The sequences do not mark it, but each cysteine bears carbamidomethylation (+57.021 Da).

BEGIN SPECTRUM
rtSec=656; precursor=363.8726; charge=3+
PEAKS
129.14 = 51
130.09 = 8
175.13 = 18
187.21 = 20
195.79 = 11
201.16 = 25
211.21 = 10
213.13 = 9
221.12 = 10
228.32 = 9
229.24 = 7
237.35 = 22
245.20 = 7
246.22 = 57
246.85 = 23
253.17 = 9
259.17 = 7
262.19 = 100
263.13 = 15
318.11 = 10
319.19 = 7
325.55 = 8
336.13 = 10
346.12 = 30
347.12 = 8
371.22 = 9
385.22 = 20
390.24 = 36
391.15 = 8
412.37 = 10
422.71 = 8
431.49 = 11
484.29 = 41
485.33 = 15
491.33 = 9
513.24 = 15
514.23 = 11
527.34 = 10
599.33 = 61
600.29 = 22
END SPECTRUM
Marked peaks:
175.13 y1
195.79 y3 2+
201.16 a2
245.20 y2-NH3
246.22 y4 2+
262.19 y2
325.55 y8 3+
385.22 b3
390.24 y3
391.15 y3 13C
431.49 y7 2+
484.29 b4
485.33 b4 13C
491.33 y4
599.33 b5
600.29 b5 13C
Suggested sequence: DLRVDTKSR
Confidence in the match: 99%
Modifications: none; Explained intensity: 58%; Cleavages seen: 8 of 8

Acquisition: Species of origin: Sus scrofa domesticus. Extracellular vesicles isolated by differential ultracentrifugation and 0.22 µm filtration; lysed in 8 M urea, trypsin digested; nano-LC C18 75 min gradient on UltiMate 3000 coupled to Orbitrap Fusion Lumos, positive mode, data-dependent acquisition. Sample conditions: strain: Duroc; material: seminal plasma extracellular vesicles; method: nano-LC C18, Orbitrap Fusion Lumos, positive mode, data-dependent acquisition. Cleavage enzyme: trypsin. Fragmented using HCD. Fragments were measured at unit resolution, so match them within 0.5 m/z.